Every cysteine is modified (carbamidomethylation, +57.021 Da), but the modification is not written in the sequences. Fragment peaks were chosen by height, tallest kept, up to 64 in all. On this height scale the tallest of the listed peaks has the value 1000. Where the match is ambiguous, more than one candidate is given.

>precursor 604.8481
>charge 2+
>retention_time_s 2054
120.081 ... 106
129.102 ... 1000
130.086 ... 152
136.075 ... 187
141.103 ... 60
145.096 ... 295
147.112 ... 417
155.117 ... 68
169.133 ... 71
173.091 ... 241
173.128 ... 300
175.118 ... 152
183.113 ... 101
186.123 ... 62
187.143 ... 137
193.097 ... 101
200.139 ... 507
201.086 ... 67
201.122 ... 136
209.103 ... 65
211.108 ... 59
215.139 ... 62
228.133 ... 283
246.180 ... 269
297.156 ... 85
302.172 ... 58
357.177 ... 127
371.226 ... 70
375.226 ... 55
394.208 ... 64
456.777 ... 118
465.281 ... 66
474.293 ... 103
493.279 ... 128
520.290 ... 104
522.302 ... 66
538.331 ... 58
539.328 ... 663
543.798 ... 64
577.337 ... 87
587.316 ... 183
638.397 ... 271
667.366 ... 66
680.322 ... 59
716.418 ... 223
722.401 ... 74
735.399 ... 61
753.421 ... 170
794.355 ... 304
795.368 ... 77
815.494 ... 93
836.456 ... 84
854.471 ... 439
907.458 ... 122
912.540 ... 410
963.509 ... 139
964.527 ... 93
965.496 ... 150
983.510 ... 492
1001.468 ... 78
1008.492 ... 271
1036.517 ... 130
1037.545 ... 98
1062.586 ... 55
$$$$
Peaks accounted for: y1 = 147.112 | y2 = 246.180 | y3 = 375.226 | y4 = 474.293 | y5++ = 302.172 | y6 = 716.418 | y7 = 815.494 | y8 = 912.540 | y8++ = 456.777 | b3 = 297.156 | b4 = 394.208 | b5 = 493.279 | b7 = 735.399 | b9 = 963.509 | b10 = 1062.586 | y1-H2O = 129.102 | y1-NH3 = 130.086 | a5 = 465.281 | internal-PVIEVE = 667.366
Candidate: [Gln->pyro-Glu]-QGKPVIEVEVK
Match confidence: 99%
Molecular formula: C55H93N13O17
Calculated monoisotopic mass: 1207.6812 Da
Precursor mass error: +0.3 ppm
Bond coverage: 8 of 10
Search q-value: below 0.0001
Source protein: Heat shock protein 70 (CELE_F44E5.4, G5ECU5)
Location: 98-108
Organism: Caenorhabditis elegans
Precursor neutral mass: 1207.682 Da

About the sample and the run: The sample was sourced from Caenorhabditis elegans. The sample: material: embryos; treatment: heat stress (26 °C); extract: GFP-Trap immunoprecipitation. The proteins were cleaved with trypsin. Precursors were fragmented using HCD; instrument: Orbitrap Exploris 480.